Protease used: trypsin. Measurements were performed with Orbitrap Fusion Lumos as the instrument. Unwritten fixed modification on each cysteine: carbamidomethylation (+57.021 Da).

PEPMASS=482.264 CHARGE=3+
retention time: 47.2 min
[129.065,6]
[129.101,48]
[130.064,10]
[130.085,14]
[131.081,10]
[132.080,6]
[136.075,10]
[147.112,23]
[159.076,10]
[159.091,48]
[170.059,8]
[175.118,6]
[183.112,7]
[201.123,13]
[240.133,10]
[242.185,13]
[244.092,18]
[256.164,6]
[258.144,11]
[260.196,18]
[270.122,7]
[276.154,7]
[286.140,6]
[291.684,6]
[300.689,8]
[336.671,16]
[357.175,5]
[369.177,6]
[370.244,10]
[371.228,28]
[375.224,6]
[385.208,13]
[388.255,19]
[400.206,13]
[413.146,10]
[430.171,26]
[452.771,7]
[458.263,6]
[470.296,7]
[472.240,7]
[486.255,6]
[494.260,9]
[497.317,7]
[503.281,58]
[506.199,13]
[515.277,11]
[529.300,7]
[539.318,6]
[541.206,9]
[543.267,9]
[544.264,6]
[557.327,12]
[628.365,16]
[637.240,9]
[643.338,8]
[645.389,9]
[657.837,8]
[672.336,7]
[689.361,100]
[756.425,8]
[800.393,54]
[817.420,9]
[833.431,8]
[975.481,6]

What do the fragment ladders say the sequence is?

Precursor: m/z 482.264; charge: 3+; neutral mass: 1443.770 Da.

The y series is read from the C-terminus and starts from water plus a proton (19.018):
y1 147.112: +128.094 = K
y2 260.196: +113.084 = L/I
y3 388.255: +128.059 = Q
y4 503.281: +115.026 = D
y5 689.361: +186.080 = W
y6 817.420: +128.059 = Q
y8 975.481: +158.061 = a gap consistent with A + S, or G + T
From the final y ion to the whole peptide (MH+): 469.30 = residues left unassigned

Reading the b ions from the N-terminus, with a proton (1.007) as the start:
b2 242.185: +241.178 = a gap consistent with K + L/I
b3 371.228: +129.043 = E
b4 470.296: +99.068 = V
b5 557.327: +87.031 = S
b6 628.365: +71.038 = A
b7 756.425: +128.060 = Q

Together the steps give (241.178 Da)EVSAQWDQLK, with each open stretch written as its mass. Each L may be isoleucine.

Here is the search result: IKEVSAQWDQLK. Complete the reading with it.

IK accounts for the 241.178 gap (calc. 241.179).
Peptide mass: 1443.772 Da (calculated).

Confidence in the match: secure, 99%
Labelled peaks: {"y1+": 147.11, "y2+": 260.20, "y3+": 388.26, "y4+": 503.28, "y5+": 689.36, "y6+": 817.42, "y8+": 975.48, "b2+": 242.19, "b3+": 371.23, "b4+": 470.30, "b5+": 557.33, "b6+": 628.37, "b7+": 756.43, "y1-H2O+": 129.10, "y1-NH3+": 130.09, "y3-H2O+": 370.24, "y4-NH3+": 486.26, "y5-NH3+": 672.34, "y5-NH3++": 336.67, "y6-NH3+": 800.39, "y6-H2O++": 400.21, "y11-NH3++": 657.84, "b5-H2O+": 539.32, "internal-SA-CO": 131.08, "internal-SA": 159.08, "internal-KE-H2O": 240.13, "internal-DQ": 244.09, "internal-KE": 258.14, "internal-DQL": 357.18, "internal-QWD": 430.17, "immonium W": 159.09}